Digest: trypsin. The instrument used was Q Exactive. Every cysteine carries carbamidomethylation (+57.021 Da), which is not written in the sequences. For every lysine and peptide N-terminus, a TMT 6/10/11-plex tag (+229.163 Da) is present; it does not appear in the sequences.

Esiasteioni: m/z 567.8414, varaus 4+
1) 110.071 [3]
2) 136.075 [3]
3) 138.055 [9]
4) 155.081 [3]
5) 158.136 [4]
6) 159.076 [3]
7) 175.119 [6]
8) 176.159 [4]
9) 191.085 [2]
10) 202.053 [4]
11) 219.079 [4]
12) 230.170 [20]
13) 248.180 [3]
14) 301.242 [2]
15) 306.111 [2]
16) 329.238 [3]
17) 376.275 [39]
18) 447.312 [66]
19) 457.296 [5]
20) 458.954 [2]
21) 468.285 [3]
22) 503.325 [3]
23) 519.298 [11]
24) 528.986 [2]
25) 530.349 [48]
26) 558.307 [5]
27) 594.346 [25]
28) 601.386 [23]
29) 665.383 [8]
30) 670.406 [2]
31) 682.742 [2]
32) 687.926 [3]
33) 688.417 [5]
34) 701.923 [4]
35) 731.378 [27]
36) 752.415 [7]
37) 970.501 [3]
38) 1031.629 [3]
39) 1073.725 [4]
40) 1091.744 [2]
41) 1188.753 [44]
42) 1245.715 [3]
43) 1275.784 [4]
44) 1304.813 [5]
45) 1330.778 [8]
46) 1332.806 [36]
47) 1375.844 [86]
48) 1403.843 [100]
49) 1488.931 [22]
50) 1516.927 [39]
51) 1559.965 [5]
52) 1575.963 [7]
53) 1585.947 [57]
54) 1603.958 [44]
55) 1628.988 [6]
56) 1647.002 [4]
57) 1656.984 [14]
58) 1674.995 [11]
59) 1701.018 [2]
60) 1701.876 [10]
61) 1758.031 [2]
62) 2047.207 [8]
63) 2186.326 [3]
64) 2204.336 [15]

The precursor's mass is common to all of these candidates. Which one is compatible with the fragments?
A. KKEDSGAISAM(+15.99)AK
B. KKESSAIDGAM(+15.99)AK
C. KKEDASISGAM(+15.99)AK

Answer: A
b and y ions matched in the spectrum: 13 for A, 7 for B and 8 for C.

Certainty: secure, 99%
Interpreted peaks: 376.275 [y(1)+]; 447.312 [y(2)+]; 594.346 [y(3)+]; 665.383 [y(4)+]; 752.415 [y(5)+]; 1073.725 [b(3)+]; 1188.753 [b(4)+]; 1275.784 [b(5)+]; 1332.806 [b(6)+]; 1403.843 [b(7)+]; 1516.927 [b(8)+]; 1603.958 [b(9)+]; 1674.995 [b(10)+]; 530.349 [y(3)-CH4SO+]; 601.386 [y(4)-CH4SO+]; 688.417 [y(5)-CH4SO+]; 1585.947 [b(9)-H2O+]; 1656.984 [b(10)-H2O+]; 1758.031 [b(11)-CH4SO+]; 1304.813 [a(6)+]; 1375.844 [a(7)+]; 1488.931 [a(8)+]; 1575.963 [a(9)+]; 1647.002 [a(10)+]; 159.076 [internal-SA]; 191.085 [internal-AM(+15.99)-CO]; 219.079 [internal-AM(+15.99)]; 306.111 [internal-SAM(+15.99)]; 230.170 [tag ion]